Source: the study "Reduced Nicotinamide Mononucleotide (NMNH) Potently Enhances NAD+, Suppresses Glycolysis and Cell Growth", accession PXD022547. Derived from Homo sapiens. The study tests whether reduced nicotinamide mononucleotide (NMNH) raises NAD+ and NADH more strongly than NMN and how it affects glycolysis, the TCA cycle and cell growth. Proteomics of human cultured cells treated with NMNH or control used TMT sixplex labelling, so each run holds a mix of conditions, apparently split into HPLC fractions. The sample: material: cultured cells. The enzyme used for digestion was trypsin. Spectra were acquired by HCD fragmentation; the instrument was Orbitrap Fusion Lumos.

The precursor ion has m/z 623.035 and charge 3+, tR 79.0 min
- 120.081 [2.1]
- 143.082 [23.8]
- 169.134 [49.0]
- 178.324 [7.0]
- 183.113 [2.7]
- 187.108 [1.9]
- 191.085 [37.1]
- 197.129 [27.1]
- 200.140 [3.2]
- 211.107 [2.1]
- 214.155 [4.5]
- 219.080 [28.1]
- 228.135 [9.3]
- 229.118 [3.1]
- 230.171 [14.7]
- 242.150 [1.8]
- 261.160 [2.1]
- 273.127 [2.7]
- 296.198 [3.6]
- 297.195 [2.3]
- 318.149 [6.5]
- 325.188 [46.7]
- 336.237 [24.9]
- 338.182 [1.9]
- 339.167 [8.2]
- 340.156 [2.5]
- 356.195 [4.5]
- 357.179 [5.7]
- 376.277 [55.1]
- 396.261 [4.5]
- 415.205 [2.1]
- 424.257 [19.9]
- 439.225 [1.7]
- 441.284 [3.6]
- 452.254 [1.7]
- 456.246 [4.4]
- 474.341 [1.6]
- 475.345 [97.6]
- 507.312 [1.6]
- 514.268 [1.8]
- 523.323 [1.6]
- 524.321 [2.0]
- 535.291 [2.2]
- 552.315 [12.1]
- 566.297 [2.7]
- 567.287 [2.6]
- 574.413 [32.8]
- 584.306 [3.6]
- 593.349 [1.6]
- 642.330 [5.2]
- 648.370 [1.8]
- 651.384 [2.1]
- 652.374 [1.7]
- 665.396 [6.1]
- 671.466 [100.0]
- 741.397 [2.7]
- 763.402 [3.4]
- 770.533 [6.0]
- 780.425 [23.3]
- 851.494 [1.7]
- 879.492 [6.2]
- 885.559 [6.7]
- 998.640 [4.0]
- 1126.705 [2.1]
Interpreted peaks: 376.277: y1+ +K(tmt) | 475.345: y2+ +V | 574.413: y3+ +V | 671.466: y4+ +P | 336.237: y4++ | 770.533: y5+ +V | 885.559: y6+ +D | 998.640: y7+ +L | 1126.705: y8+ +Q | 219.080: b2+ +SM | 318.149: b3+ +V | 415.205: b4+ +P | 514.268: b5+ +V | 642.330: b6+ +Q | 741.397: b7+ +V | 191.085: a2+ | 169.134: internal VP-CO | 197.129: internal VP | 200.140: internal VQ-CO | 214.155: internal QL-CO | 228.135: internal VQ | 229.118: internal LD | 242.150: internal QL | 296.198: internal VPV | 325.188: internal PVQ | 356.195: internal QVQ | 357.179: internal QLD | 424.257: internal VPVQ | 456.246: internal VQLD | 552.315: internal PVQVQ | 665.396: internal PVQVQL | 230.171: cleaved tag
Suggested sequence: SMVPVQVQLDVPVVK(tmt) [confident, 99%]
Theoretical neutral mass: 1866.0851 Da
Matched intensity: 83%
Cleavages seen: 13 of 14
Protein: Regulator of chromosome condensation (RCC1, P18754)
Location: 162-176
Organism: Homo sapiens
Neutral mass: 1866.083 Da
Residues whose order the peaks leave open: S1-M2